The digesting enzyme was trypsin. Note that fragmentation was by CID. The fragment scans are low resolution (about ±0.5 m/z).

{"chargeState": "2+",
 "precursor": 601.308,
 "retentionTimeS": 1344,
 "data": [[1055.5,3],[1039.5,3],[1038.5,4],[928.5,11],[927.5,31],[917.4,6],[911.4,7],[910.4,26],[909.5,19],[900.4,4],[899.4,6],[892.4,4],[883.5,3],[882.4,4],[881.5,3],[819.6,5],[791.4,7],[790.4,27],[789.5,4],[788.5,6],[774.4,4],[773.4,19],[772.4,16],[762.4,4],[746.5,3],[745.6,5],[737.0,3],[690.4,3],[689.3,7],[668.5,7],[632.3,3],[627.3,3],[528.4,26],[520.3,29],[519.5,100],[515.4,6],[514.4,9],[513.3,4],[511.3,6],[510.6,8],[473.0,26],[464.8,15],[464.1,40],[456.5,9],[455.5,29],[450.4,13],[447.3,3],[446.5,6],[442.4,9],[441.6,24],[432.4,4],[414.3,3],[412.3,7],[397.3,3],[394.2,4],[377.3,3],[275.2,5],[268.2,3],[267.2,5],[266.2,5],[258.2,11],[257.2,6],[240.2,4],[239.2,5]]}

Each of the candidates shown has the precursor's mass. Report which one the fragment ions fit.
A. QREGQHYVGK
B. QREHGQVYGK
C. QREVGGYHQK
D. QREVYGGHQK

The answer is QREVGGYHQK, option C. b and y ions with a match: 7 for A, 5 for B, 14 for C and 12 for D.

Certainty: 0.99
What each peak is: 275.2 [y2]; 412.3 [y3]; 632.3 [y5]; 689.3 [y6]; 788.5 [y7]; 917.4 [y8]; 414.3 [b3]; 513.3 [b4]; 627.3 [b6]; 790.4 [b7]; 927.5 [b8]; 464.1 [b8 2+]; 258.2 [y2-NH3]; 394.2 [y3-H2O]; 450.4 [y8-H2O 2+]; 267.2 [b2-H2O]; 397.3 [b3-NH3]; 772.4 [b7-H2O]; 773.4 [b7-NH3]; 909.5 [b8-H2O]; 910.4 [b8-NH3]; 1038.5 [b9-NH3]; 519.5 [b9-H2O 2+]; 762.4 [a7]; 528.4 [b9 2+ or y9-H2O 2+]; 690.4 [y6 iso1]; 774.4 [b7-NH3 iso1]; 791.4 [b7 iso1]; 911.4 [b8-NH3 iso1]; 928.5 [b8 iso1]; 1039.5 [b9-NH3 iso1]